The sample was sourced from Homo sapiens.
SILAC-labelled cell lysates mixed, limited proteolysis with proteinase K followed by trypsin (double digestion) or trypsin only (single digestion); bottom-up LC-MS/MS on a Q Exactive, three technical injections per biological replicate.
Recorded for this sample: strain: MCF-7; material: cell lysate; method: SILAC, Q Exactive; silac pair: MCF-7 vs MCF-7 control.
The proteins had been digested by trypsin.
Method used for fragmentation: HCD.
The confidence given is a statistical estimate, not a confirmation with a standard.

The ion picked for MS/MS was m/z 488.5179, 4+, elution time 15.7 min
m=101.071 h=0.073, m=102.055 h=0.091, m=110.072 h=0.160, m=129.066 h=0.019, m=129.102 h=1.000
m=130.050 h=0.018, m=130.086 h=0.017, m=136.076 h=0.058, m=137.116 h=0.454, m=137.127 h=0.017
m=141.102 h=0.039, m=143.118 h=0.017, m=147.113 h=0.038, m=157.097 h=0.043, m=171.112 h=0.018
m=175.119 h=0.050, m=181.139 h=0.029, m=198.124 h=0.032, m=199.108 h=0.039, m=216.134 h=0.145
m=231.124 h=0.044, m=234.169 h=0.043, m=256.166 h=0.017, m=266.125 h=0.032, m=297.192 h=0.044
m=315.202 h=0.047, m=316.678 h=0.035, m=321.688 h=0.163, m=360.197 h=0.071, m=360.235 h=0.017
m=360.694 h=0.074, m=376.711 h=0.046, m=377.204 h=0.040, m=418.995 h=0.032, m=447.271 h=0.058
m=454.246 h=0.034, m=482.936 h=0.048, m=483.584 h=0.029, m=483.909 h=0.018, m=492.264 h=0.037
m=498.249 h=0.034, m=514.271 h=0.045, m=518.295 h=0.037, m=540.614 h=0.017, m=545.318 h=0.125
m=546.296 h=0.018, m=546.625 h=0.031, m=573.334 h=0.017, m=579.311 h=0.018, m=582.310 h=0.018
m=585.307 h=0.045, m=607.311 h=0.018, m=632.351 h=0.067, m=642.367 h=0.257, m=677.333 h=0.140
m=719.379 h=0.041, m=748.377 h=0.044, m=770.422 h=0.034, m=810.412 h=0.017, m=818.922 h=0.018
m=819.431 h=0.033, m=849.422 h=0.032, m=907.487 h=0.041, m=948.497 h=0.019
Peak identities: imm Q 101.071; imm E 102.055; imm H 110.072; y(1)-H2O 129.102; y(1)-NH3 130.086; y(1) 147.113; b(2)-H2O 198.124; b(2)-NH3 199.108; b(2) 216.134; b(3)-H2O 297.192; b(3) 315.202; y(7)++ 321.688; y(8)-NH3++ 377.204; y(9)++ 454.246; b(10)-NH3++ 514.271; y(10)++ 518.295; y(6) 545.318; y(16)+++ 546.296; y(16)+++ isotope 546.625; y(17)+++ 579.311; b(11)-H2O++ 582.310; y(7) 642.367; y(8) 770.422; y(16)-NH3++ 810.412; y(16)++ 818.922; y(9) 907.487
Top candidate: SKVGSTENIKHQPGGGRAK
Certainty: probable, 90%
Precursor error: +1.5 ppm
Matched intensity: 58%
From protein: Microtubule-associated protein 4 (MAP4, P27816)
Position in protein: 937-955
Precursor neutral mass: 1950.042 Da